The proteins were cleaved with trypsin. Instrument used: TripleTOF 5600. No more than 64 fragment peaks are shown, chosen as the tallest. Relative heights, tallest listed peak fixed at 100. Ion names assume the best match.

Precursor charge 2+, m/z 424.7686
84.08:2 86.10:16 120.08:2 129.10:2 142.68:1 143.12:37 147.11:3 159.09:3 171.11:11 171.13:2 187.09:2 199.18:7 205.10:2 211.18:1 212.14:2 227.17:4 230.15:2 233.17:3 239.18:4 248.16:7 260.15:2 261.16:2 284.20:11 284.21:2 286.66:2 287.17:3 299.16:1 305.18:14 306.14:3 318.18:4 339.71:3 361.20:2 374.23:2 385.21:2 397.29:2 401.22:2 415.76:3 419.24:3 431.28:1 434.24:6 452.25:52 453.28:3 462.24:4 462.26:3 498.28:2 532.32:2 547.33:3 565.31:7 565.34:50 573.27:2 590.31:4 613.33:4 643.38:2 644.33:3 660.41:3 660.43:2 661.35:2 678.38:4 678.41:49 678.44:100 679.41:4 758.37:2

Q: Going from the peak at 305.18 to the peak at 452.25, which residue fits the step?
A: A residue mass of 147.07, that of phenylalanine (F), matches the observed gap of 147.07.

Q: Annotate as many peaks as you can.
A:
| m/z | ion |
|---|---|
| 147.11 | y1 +K |
| 248.16 | y2 +T |
| 305.18 | y3 +G |
| 452.25 | y4 +F |
| 565.34 | y5 +L |
| 678.41 | y6 +L |
| 339.71 | y6++ |
| 171.11 | b2 +GI |
| 284.20 | b3 +L |
| 129.10 | y1-H2O |
| 230.15 | y2-H2O |
| 287.17 | y3-H2O |
| 434.24 | y4-H2O |
| 660.41 | y6-H2O |
| 143.12 | a2 |
| 415.76 | precursor-H2O++ |
| 227.17 | internal IL |
| 261.16 | internal LF |
| 306.14 | internal FGT |
| 318.18 | internal LFG |
| 84.08 | immonium K-NH3 |
| 86.10 | immonium L/I |
| 120.08 | immonium F |

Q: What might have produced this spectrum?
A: GILLFGTK
How sure: near certain

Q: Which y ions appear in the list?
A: y1, y2, y3, y4, y5 and y6.

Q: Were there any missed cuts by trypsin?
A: Zero.

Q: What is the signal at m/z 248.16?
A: m/z 248.16 corresponds to y2, i.e. the last 2 residues (TK), charge 1+.

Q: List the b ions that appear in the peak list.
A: b2 and b3.